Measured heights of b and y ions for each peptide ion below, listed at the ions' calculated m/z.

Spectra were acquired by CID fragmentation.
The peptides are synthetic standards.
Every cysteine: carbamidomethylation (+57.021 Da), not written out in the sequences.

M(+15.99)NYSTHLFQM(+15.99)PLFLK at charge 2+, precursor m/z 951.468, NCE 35
407.265	23	y3+
425.149	27	b3+
432.189	3	b7++
505.724	4	b8++
512.181	3	b4+
520.286	5	y8++
520.349	5	y4+
569.753	2	b9++
617.402	85	y5+
643.271	21	b10++
645.357	7	y10++
691.797	11	b11++
739.397	9	y12++
748.339	30	b12++
750.288	36	b6+
764.438	33	y6+
820.929	33	y13++
821.873	61	b13++
863.372	81	b7+
877.950	11	y14++
878.415	56	b14++
892.496	32	y7+
1010.440	32	b8+
1039.564	100	y8+
1138.499	46	b9+
1152.649	55	y9+
1285.534	78	b10+
1289.708	40	y10+
1382.587	2	b11+
1390.755	30	y11+
1477.787	37	y12+
1495.671	35	b12+
1640.850	7	y13+
1642.739	22	b13+
1754.893	3	y14+
1755.823	7	b14+

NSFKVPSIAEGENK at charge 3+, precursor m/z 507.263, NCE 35
147.113	1	y1+
202.082	18	b2+
239.126	2	b4++
261.156	7	y2+
288.635	5	y5++
288.661	5	b5++
324.153	45	y6++
337.187	4	b6++
349.151	13	b3+
380.695	21	y7++
380.703	21	b7++
390.198	6	y3+
424.211	2	y8++
437.245	27	b8++
447.220	62	y4+
472.738	71	y9++
472.764	71	b9++
477.246	2	b4+
522.272	3	y10++
537.285	32	b10++
565.796	3	b11++
576.262	81	y5+
576.314	81	b5+
586.320	19	y11++
630.317	9	b12++
647.299	79	y6+
659.854	100	y12++
673.367	1	b6+
687.338	5	b13++
703.370	11	y13++
760.384	24	y7+
760.399	24	b7+
847.416	3	y8+
873.483	28	b8+
944.468	7	y9+
944.520	7	b9+
1043.537	1	y10+
1130.584	1	b11+

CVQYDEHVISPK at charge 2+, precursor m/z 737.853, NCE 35
244.166	29	y2+
260.106	16	b2+
331.198	48	y3+
340.708	6	y6++
388.165	39	b3+
405.229	17	y7++
444.282	76	y4+
516.216	26	b8++
543.350	28	y5+
544.275	28	y9++
551.228	43	b4+
608.304	53	y10++
616.274	42	b10++
664.801	63	b11++
666.255	65	b5+
680.409	67	y6+
795.298	20	b6+
809.452	23	y7+
924.479	60	y8+
932.357	34	b7+
1031.425	42	b8+
1087.542	100	y9+
1144.509	37	b9+
1215.600	52	y10+
1231.541	34	b10+
1328.594	13	b11+

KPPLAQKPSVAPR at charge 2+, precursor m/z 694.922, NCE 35
226.155	2	b2+
272.172	2	y2+
318.197	1	b6++
323.208	1	b3+
343.209	2	y3+
382.245	1	b7++
436.292	1	b4+
442.277	2	y4+
474.287	1	b9++
477.280	1	y9++
507.329	3	b5+
529.309	1	y5+
533.822	1	y10++
559.340	2	b11++
582.348	13	y11++
607.866	2	b12++
626.362	13	y6+
630.875	100	y12++
635.388	6	b6+
754.457	6	y7+
763.482	6	b7+
860.535	1	b8+
882.516	6	y8+
947.567	1	b9+
953.553	6	y9+
1046.636	2	b10+
1066.637	5	y10+
1117.673	2	b11+
1163.690	17	y11+
1214.726	1	b12+
1260.742	2	y12+

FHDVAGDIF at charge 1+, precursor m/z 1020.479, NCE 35
285.135	1	b2+
394.197	1	y3+
400.162	5	b3+
451.219	1	y4+
499.230	7	b4+
522.256	1	y5+
570.267	10	b5+
621.324	1	y6+
627.289	5	b6+
736.351	1	y7+
742.315	28	b7+
855.400	100	b8+
873.410	3	y8+

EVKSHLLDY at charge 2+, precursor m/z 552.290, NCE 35
182.081	16	y1+
229.118	13	b2+
297.108	74	y2+
347.698	6	b6++
357.213	2	b3+
374.187	1	y6++
404.240	7	b7++
410.192	23	y3+
438.235	20	y7++
444.245	10	b4+
461.753	100	b8++
487.769	45	y8++
523.276	11	y4+
581.304	10	b5+
660.335	5	y5+
694.388	24	b6+
747.367	16	y6+
807.472	41	b7+
875.462	28	y7+
922.499	9	b8+
974.531	1	y8+

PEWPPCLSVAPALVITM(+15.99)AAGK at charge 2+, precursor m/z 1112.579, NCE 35
346.208	2	y4+
413.182	4	b3+
510.235	2	b4+
579.831	1	y12++
594.292	2	y6+
607.287	1	b5+
707.376	6	y7+
729.423	1	y15++
767.318	5	b6+
806.444	4	y8+
880.402	11	b7+
906.492	100	y18++
919.528	3	y9+
967.434	8	b8+
990.565	4	y10+
999.531	40	y19++
1064.052	8	y20++
1066.503	9	b9+
1087.618	29	y11+
1137.540	7	b10+
1158.655	22	y12+
1234.593	3	b11+
1257.724	8	y13+
1305.630	2	b12+
1344.755	13	y14+
1418.714	2	b13+
1517.782	9	b14+
1617.870	5	y16+
1630.866	1	b15+
1714.923	9	y17+
1731.914	2	b16+
1811.976	7	y18+

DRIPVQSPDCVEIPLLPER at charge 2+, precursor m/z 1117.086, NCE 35
385.219	1	b3+
401.214	3	y3+
482.272	1	b4+
504.759	1	b9++
514.298	1	y4+
533.319	1	y9++
581.341	1	b5+
613.334	1	y10++
627.382	1	y5+
634.309	1	b11++
670.848	1	y11++
698.830	1	b12++
709.399	2	b6+
719.374	1	y12++
724.435	11	y6+
755.372	1	b13++
796.431	2	b7+
803.898	1	b14++
826.919	1	y14++
837.519	21	y7+
860.440	1	b15++
876.453	1	y15++
893.484	8	b8+
924.980	1	y16++
965.509	1	b17++
966.562	3	y8+
981.522	54	y17++
1008.511	36	b9+
1030.030	1	b18++
1059.572	100	y18++
1065.630	3	y9+
1168.542	1	b10+
1225.661	44	y10+
1267.610	1	b11+
1340.688	2	y11+
1396.653	18	b12+
1437.741	9	y12+
1509.737	11	b13+
1524.773	5	y13+
1606.789	1	b14+
1652.831	1	y14+
1719.873	2	b15+
1751.900	1	y15+
1832.958	8	b16+
1848.952	7	y16+
1930.010	1	b17+
1962.036	3	y17+